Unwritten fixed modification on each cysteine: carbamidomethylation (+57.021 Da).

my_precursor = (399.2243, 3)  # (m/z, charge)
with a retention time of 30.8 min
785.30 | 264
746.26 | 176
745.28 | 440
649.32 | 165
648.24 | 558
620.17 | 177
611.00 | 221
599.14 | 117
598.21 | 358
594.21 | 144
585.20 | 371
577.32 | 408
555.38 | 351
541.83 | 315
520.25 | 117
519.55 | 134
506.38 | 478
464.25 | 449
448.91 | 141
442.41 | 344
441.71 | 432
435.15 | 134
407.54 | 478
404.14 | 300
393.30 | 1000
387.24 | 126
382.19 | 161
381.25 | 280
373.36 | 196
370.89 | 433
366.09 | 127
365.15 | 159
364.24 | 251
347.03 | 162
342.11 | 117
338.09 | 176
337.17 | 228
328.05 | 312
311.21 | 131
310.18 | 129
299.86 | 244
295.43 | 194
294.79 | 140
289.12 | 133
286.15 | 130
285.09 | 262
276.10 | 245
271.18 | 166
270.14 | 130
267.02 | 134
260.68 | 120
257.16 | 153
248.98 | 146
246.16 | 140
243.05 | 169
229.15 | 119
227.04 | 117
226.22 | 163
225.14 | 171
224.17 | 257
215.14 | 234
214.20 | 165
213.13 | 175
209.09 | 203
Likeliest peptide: IAPEHAIAFAR
How sure: 0.99
Calculated monoisotopic mass: 1194.6509 Da
Error: +0.1 ppm
Share of listed intensity explained: 18%
Bond coverage: 6 of 10
Organism: Bacillus subtilis
Neutral mass: 1194.651 Da
Assigned peaks: y2 (246.16) | y5++ (289.12) | b6++ (310.18) | y4 (464.25) | y9++ (506.38) | y10++ (541.83) | y5 (577.32) | y6 (648.24) | y6 M+1 (649.32)

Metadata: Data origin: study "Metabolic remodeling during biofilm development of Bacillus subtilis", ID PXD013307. Sample source (organism): Bacillus subtilis subsp. subtilis NCIB 3610 = ATCC 6051 = DSM 10. The sample: strain: NCIB 3610; material: pellicle biofilm cells; time: 32 h. Digested with trypsin. Fragmentation by HCD. Fragment m/z values are accurate only to about 0.5.